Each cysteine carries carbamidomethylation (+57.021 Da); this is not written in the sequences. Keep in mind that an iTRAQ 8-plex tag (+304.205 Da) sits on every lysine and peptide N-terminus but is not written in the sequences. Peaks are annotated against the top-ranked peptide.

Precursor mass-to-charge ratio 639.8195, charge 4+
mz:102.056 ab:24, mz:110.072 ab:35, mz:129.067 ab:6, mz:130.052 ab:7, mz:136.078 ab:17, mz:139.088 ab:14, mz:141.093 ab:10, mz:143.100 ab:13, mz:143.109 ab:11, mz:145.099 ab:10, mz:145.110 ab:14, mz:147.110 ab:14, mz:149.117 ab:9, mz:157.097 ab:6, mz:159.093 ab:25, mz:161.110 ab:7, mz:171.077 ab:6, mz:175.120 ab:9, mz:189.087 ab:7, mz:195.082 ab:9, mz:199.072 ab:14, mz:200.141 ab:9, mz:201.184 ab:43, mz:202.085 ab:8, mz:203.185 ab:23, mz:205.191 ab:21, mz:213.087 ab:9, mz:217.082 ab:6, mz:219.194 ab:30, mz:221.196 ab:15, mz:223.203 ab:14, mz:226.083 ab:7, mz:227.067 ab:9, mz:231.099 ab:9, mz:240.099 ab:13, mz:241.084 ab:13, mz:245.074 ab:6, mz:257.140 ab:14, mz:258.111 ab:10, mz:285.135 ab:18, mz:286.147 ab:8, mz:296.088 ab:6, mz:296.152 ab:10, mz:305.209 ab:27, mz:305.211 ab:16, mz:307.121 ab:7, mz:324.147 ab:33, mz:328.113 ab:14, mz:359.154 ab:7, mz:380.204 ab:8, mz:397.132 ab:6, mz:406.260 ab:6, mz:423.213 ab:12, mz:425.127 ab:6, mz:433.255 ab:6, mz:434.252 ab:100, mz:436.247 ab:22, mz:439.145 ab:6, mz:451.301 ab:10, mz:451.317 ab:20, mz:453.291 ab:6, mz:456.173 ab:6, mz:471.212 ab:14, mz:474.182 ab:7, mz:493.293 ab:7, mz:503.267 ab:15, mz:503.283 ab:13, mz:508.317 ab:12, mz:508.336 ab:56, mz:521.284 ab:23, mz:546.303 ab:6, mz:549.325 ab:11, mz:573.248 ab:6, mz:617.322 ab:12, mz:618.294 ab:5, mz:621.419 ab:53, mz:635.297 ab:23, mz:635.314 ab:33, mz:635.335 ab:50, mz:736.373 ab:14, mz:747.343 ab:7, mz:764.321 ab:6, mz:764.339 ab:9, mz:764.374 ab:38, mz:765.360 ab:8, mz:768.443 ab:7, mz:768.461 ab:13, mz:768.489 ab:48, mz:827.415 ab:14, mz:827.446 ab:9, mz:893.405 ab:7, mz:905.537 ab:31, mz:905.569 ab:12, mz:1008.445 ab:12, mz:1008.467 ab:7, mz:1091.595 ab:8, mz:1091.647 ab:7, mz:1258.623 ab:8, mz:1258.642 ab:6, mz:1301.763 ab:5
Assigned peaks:
- y1 +K, 451.317
- y2 +G, 508.336
- y3 +L, 621.419
- y4 +F, 768.489
- y5 +H, 905.537
- y6 +W, 1091.647
- b1 +E, 434.252
- b2 +S, 521.284
- b3 +N, 635.335
- b4 +E, 764.374
- b5 +E, 893.405
- b6 +D, 1008.445
- b2-H2O, 503.283
- b3-H2O, 617.322
- b3-NH3, 618.294
- b4-NH3, 747.343
- a1, 406.260
- a2, 493.293
- a4, 736.373
- prec-H2O^4, 635.314
- int(TEQ), 359.154
- int(VWH), 423.213
- int(WHF), 471.212
- int(DTEQ), 474.182
- H immonium, 110.072
- W immonium, 159.093
- intact tag, 305.211
Best hit: ESNEEDTEQVWHFLGK [0.99]
PTMs: only the fixed ones
Formula: C99[13C]14H170N28[15N]2O37
Calculated mass: 2555.2754 Da
Precursor error: -10.3 ppm
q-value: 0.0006
Measured neutral mass: 2555.249 Da
Residues the ladder does not order: T7-V10

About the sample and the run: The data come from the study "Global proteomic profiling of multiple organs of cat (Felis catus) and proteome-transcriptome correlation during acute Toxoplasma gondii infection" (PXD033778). The sample was sourced from Felis catus. Sample conditions: time: 7 days post-infection. The digesting enzyme was trypsin. Measured on TripleTOF 5600.